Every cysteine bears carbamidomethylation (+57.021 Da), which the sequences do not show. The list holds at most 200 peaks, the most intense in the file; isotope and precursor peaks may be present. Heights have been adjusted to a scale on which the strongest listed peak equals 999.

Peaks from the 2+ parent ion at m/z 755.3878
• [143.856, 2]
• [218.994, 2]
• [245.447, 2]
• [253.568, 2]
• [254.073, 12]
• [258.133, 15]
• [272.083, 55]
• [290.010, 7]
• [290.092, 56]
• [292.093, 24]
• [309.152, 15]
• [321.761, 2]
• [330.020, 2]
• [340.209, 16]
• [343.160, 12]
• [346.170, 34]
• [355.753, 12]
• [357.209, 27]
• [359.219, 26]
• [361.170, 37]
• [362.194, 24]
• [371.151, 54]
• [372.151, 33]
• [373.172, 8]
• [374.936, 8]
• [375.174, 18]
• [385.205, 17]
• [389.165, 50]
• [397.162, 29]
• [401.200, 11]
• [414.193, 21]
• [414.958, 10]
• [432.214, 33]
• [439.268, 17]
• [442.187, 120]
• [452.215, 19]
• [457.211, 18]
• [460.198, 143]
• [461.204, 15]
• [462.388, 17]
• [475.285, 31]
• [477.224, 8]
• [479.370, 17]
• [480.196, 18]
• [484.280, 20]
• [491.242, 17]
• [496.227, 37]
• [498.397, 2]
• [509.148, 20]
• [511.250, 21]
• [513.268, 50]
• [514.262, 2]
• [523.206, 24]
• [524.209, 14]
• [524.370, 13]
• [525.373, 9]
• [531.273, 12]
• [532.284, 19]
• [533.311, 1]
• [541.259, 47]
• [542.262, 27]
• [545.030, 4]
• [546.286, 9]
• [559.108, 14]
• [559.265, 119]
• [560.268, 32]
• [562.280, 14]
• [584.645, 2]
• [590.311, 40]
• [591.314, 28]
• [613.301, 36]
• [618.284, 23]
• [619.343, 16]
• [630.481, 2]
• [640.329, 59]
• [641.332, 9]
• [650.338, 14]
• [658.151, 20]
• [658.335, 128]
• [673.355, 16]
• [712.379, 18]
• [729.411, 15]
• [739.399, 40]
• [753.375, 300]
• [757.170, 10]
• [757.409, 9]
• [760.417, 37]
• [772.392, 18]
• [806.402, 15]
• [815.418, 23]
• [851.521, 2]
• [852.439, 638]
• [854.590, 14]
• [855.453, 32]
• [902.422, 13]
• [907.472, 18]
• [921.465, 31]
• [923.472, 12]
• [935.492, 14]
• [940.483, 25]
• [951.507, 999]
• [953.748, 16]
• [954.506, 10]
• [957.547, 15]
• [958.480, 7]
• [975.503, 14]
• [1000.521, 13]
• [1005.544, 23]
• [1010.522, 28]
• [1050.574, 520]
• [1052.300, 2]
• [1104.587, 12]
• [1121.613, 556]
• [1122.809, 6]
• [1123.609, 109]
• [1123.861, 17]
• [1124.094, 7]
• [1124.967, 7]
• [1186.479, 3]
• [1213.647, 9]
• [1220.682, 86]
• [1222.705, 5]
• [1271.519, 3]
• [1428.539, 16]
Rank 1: DSSVAVVVYDITNK, probability 0.99
Formula: C66H108N16O24; Calculated monoisotopic mass: 1508.7722 Da; Mass error: -7.4 ppm; Matched intensity: 74%; Bonds covered: 8 of 13; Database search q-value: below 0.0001; Species: Periconia digitata; Residues the ladder does not order: D1-S3, I11-K14
Peak annotations:
- b3-18, 272.083
- b3, 290.092
- internal SVAV, 357.209
- a4, 361.170
- b4-18, 371.151
- b4, 389.165
- b5-18, 442.187
- b5, 460.198
- b5 13C, 461.204
- y4, 475.285
- a6, 531.273
- b6-18, 541.259
- b6-18 13C, 542.262
- b6, 559.265
- b6 13C, 560.268
- y5, 590.311
- y5 13C, 591.314
- b7-18, 640.329
- b7-18 13C, 641.332
- b7, 658.335
- a8, 729.411
- b8-18, 739.399
- y6, 753.375
- b8, 757.409
- y7, 852.439
- y8, 951.507
- y9, 1050.574
- y10-17, 1104.587
- y10, 1121.613
- y11, 1220.682

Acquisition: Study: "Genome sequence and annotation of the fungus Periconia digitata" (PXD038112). Sample from Periconia digitata. The sample: strain: Y3 (CNCM I-4278); material: mycelium. For digestion, trypsin was used. What were the spectra measured on? timsTOF Pro.